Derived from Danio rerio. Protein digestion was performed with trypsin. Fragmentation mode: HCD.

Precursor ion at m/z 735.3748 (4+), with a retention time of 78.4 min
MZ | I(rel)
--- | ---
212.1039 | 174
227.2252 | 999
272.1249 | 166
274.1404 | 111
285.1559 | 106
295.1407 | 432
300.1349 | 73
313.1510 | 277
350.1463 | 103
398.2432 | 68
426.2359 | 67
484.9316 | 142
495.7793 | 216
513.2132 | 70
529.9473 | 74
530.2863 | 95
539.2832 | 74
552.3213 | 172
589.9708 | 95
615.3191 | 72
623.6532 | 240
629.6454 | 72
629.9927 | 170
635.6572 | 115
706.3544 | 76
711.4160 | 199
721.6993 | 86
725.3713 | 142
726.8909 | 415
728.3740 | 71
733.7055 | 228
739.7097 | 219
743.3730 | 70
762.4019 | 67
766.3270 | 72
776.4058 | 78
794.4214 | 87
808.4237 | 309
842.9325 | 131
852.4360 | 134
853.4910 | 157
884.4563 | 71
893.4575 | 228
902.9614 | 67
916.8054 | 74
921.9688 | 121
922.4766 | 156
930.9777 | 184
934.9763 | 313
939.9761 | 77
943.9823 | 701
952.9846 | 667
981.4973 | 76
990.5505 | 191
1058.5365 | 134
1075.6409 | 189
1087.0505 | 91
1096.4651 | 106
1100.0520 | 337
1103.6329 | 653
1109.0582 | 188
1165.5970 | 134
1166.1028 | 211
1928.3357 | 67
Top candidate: RVILNDAAHLPHDYSTTPGGTLFSTTPG (strong)
Error: +2.7 ppm
Explained intensity: 56%
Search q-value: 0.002
Protein match: Eukaryotic translation initiation factor 4E-binding protein 1 (eif4ebp1, Q6PFS8)
Protein positions: 18-45
Peptide ends: one end was not made by the enzyme
Assignments: 212.1039 is internal-PGG, 274.1404 is y3, 313.1510 is internal-TPGG, 350.1463 is internal-PHD, 426.2359 is internal-PGGTL, 484.9316 is b13 3+, 495.7793 is b9 2+, 513.2132 is internal-PHDY, 539.2832 is b14 3+, 552.3213 is b10 2+, 635.6572 is b17 3+, 711.4160 is b6, 726.8909 is b13 2+, 739.7097 is b21 3+, 808.4237 is b14 2+, 842.9325 is b15-H2O 2+, 853.4910 is b8, 893.4575 is b16-H2O 2+, 943.9823 is b17-H2O 2+, 952.9846 is b17 2+, 990.5505 is b9, 1058.5365 is b20 2+, 1075.6409 is a10, 1100.0520 is b21-H2O 2+, 1103.6329 is b10, 1109.0582 is b21 2+, 1165.5970 is b22 2+, 1166.1028 is b22 2+ iso1